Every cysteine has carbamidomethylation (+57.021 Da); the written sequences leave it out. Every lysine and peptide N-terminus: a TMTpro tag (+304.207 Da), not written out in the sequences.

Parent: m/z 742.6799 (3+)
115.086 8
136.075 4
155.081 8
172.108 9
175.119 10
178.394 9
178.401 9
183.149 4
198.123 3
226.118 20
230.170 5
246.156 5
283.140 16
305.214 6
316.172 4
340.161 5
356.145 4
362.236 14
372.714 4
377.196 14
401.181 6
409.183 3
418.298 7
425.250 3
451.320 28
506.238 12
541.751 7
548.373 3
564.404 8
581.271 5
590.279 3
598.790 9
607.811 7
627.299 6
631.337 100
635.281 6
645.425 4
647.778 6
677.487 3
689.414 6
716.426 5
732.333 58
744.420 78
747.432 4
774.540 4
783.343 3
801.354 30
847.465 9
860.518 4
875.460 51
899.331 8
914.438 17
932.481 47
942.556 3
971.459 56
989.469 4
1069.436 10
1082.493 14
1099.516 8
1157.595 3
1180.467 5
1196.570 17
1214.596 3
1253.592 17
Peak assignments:
155.081 → int. PG
175.119 → y1
198.123 → int. PQ-28
226.118 → int. PQ
246.156 → y2
283.140 → int. GPQ
305.214 → whole tag
340.161 → int. GPQG
356.145 → int. PEE
362.236 → b1
377.196 → y3
401.181 → y7-98(2+)
506.238 → y4
598.790 → y11-98(2+)
627.299 → y12-98(2+)
631.337 → b4
635.281 → y5
647.778 → y11(2+)
716.426 → a5
732.333 → y6
744.420 → b5
801.354 → y7-98
847.465 → a6
875.460 → b6
899.331 → y7
914.438 → y8-98
932.481 → b7
971.459 → y9-98
1069.436 → y9
1099.516 → y10-98
1157.595 → b9
1180.467 → y10-17
1196.570 → y11-98
1253.592 → y12-98
Putative peptide: GPGDLMGPQGLS(+79.97)PEEMAR
How sure: 99%
Not ruled out: -
Bond coverage: 13 of 17
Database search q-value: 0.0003
Observed mass: 2225.018 Da
Order not fixed by the main ion series: P2-D4, P8-Q9, G10-L11

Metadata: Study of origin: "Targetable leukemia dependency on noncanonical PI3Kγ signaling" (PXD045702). Species of origin: Homo sapiens. The study examines the dependency of acute leukemia cells on noncanonical PI3Kγ signaling, including PAK1 as a substrate, and the effects of the PI3Kγ inhibitor eganelisib. These runs are two injections of one TMTpro-18plex multiplexed phosphopeptide-enriched sample, so the conditions are mixed within each run. The sample: extract: phosphopeptide enrichment (Fe-NTA). The digestion used trypsin. Which instrument and fragmentation? Orbitrap Fusion Lumos and HCD.